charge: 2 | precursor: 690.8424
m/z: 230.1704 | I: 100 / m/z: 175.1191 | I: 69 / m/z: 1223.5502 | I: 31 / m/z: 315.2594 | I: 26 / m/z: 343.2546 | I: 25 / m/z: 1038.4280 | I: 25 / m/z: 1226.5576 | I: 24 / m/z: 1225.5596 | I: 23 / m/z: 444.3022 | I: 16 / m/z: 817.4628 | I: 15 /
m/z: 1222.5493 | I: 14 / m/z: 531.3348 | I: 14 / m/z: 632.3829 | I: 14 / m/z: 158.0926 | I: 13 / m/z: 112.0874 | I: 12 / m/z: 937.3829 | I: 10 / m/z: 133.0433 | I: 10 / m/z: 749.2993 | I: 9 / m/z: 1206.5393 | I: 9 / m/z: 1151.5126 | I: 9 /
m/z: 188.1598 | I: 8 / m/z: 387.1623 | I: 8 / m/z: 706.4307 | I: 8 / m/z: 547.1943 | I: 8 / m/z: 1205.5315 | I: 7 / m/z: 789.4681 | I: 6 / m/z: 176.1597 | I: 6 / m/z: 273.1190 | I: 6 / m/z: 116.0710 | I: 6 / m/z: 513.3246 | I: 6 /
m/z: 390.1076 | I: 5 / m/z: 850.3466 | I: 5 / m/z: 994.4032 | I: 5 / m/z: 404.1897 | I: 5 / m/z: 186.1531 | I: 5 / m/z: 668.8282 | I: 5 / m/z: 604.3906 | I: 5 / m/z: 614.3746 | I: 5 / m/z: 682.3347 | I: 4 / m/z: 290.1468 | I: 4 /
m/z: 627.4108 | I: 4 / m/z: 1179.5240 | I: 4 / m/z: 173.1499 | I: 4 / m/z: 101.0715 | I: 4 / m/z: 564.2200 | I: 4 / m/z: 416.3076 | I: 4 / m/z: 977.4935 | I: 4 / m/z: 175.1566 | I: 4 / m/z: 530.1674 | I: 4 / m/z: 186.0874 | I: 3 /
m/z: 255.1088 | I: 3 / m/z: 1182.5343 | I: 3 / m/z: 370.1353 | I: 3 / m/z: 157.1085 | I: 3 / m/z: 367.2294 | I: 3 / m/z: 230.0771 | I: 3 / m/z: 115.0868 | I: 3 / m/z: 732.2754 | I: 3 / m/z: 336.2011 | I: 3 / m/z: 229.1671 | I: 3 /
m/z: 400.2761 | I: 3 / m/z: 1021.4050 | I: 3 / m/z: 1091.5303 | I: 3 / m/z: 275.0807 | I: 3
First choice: [TMT6plex]-LTSTGQC[Carbamidomethyl]NDR
Est. probability: 99%
Mods: a TMT 6/10/11-plex tag on the N-terminus and carbamidomethylation on C7 | Mass error: +2.6 ppm | Bonds covered: 8 of 9 | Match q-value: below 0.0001 | Order not fixed by the main ion series: G5-Q6
Explained peaks:
ion	m/z
tag ion	230.1704
y1	175.1191
a1	315.2594
b1	343.2546
y9	1038.4280
b2	444.3022
b6	817.4628
b3	531.3348
b4	632.3829
y1-17	158.0926
immonium R-17	112.0874
y8	937.3829
immonium C(cam)	133.0433
y6	749.2993
y3-17	387.1623
y4-17	547.1943
a6	789.4681
y2-17	273.1190
b3-18	513.3246
int C[Carbamidomethyl]ND	390.1076
y7	850.3466
y3	404.1897
a4	604.3906
b4-18	614.3746
p-17^2	682.3347
y2	290.1468
immonium Q	101.0715
y4	564.2200
a2	416.3076
b7	977.4935
int GQ	186.0874
y1-18	157.1085
int ND	230.0771
y6-17	732.2754
y9-17	1021.4050
b8	1091.5303
int C[Carbamidomethyl]N	275.0807

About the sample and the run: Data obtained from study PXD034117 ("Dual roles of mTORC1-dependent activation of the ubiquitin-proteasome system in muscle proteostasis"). Source organism: Mus musculus. Sample conditions: material: skeletal muscle. The enzyme used for digestion was trypsin. Data were collected on Q Exactive HF.